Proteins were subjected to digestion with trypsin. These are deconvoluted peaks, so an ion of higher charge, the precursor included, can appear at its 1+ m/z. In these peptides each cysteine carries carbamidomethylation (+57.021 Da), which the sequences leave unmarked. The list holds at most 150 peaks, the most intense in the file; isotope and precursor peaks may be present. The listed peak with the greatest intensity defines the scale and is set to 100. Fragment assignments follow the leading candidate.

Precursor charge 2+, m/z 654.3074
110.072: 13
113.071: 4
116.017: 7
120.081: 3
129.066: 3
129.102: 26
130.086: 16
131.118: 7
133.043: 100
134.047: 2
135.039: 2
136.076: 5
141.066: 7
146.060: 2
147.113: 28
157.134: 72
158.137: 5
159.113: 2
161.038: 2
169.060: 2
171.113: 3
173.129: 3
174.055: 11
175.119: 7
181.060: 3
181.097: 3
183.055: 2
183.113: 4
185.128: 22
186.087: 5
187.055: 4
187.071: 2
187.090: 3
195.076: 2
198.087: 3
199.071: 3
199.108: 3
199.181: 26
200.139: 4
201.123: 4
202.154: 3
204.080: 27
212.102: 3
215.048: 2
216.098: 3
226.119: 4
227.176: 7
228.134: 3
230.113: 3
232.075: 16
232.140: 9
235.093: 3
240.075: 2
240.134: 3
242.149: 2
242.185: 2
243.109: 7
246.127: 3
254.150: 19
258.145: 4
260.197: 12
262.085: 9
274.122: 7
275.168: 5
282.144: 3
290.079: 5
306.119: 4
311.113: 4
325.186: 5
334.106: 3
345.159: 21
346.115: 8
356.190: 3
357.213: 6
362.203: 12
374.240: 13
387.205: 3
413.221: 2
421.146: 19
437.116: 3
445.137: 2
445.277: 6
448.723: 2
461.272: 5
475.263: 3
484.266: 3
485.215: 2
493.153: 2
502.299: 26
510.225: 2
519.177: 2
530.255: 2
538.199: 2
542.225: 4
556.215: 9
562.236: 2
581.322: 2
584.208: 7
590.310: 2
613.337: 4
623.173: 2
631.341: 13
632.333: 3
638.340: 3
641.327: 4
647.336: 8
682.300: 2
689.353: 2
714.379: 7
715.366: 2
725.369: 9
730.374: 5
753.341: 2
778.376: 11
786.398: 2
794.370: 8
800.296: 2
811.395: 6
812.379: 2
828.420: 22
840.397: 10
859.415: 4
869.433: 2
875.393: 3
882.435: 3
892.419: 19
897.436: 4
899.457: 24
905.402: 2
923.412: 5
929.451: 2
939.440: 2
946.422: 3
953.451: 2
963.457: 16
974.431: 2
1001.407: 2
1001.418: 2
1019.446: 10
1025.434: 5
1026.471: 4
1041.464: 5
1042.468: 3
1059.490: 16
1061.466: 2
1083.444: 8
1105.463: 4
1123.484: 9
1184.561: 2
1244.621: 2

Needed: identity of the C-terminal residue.
Lysine [K].

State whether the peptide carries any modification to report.
Yes - oxidation on M6.

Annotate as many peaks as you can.
m/z 147.113: y1
m/z 260.197: y2
m/z 374.240: y3
m/z 445.277: y4
m/z 502.299: y5
m/z 631.341: y6
m/z 778.376: y7
m/z 892.419: y8
m/z 963.457: y9
m/z 1123.484: y10
m/z 185.128: b2
m/z 345.159: b3
m/z 129.102: y1-H2O
m/z 130.086: y1-NH3
m/z 242.185: y2-H2O
m/z 357.213: y3-NH3
m/z 714.379: y7-CH4SO
m/z 828.420: y8-CH4SO
m/z 875.393: y8-NH3
m/z 899.457: y9-CH4SO
m/z 946.422: y9-NH3
m/z 1059.490: y10-CH4SO
m/z 157.134: a2
m/z 243.109: int. GAN
m/z 334.106: int. M(ox)EG
m/z 346.115: int. CAN
m/z 356.190: int. GANL
m/z 493.153: int. CANM(ox)
m/z 133.043: immonium C(cam)
m/z 134.047: immonium C(cam) iso1
m/z 158.137: a2 iso1

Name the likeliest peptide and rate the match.
ALCANM(ox)EGANLK
Est. probability: 0.99